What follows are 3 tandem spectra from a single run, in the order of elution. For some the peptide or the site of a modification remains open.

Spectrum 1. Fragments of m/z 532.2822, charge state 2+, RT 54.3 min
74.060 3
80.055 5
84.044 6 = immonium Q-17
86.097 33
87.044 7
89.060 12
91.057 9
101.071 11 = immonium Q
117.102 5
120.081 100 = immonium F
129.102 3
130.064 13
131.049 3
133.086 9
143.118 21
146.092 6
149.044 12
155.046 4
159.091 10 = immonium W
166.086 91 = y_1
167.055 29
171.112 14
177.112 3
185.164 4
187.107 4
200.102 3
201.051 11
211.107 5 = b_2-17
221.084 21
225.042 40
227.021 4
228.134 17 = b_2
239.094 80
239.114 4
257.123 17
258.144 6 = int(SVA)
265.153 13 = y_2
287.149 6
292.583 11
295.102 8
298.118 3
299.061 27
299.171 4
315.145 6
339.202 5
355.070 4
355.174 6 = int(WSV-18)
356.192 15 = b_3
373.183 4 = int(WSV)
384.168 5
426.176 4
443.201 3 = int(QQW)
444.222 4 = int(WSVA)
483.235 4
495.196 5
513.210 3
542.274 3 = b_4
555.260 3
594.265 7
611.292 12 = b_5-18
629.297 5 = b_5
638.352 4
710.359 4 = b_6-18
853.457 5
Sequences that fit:
#1 VQQWSVAVF (high)
Molecular formula: C51H74N12O13
Theoretical neutral mass: 1062.5498 Da
Matched intensity: 39%
Organism: Homo sapiens

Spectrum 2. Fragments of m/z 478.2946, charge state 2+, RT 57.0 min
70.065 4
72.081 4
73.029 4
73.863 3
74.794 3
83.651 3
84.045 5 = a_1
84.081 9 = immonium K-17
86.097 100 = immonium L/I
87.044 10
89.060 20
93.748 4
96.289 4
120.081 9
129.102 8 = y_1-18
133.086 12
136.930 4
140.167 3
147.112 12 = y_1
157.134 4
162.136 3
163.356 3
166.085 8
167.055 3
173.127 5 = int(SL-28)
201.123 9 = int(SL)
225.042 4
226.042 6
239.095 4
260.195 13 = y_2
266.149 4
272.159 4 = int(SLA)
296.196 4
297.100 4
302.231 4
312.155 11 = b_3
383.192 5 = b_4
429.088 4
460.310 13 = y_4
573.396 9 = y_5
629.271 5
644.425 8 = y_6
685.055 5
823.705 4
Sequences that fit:
#1 [Gln->pyro-Glu]-QSLALSILK (high)
Molecular formula: C44H78N10O13
Theoretical neutral mass: 954.5750 Da
Matched intensity: 57%
Organism: Homo sapiens

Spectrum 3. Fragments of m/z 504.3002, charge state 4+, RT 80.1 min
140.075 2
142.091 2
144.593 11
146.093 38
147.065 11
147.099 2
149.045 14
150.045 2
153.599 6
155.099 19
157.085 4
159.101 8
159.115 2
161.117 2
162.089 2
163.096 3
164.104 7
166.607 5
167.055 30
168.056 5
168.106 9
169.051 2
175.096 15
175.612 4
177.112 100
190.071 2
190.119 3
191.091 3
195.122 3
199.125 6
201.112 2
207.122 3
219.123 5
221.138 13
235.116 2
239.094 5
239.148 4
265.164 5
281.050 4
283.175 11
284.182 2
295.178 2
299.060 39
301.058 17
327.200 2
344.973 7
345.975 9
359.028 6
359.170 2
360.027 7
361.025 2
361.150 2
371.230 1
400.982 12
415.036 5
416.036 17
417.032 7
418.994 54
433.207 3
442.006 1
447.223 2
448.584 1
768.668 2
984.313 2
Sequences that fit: unassigned

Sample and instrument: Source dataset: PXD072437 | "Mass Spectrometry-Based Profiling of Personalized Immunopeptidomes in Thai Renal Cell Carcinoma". The sample comes from Homo sapiens. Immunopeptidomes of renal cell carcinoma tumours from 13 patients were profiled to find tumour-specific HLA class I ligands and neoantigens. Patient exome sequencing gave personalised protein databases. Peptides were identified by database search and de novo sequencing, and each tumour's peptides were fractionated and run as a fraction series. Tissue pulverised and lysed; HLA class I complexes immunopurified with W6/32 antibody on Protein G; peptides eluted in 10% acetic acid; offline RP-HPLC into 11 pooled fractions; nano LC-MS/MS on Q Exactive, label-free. Recorded for this sample: material: kidney tumour tissue; clinical group: renal cell carcinoma; extract: HLA class I immunopeptides (W6/32 immunoprecipitation); fraction: 7. The experiment did not involve protease digestion of the sample. Instrument of acquisition: Q Exactive HF.